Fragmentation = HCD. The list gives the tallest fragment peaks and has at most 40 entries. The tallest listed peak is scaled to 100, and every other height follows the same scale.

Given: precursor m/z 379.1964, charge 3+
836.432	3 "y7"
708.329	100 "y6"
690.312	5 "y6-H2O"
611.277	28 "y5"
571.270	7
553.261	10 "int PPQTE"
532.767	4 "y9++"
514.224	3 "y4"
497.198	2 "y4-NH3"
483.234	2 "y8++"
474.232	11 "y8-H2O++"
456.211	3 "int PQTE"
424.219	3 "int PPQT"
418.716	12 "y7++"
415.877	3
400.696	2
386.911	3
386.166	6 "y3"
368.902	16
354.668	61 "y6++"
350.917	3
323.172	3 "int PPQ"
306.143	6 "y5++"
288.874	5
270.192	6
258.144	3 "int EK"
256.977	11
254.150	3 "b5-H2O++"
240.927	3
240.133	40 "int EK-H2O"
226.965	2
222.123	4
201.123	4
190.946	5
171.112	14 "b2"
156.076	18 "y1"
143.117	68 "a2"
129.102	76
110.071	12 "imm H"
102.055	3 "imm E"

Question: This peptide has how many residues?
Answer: Number of residues: 10.

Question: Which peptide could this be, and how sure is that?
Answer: AVEKPPQTEH
Confidence in the match: very high, 99%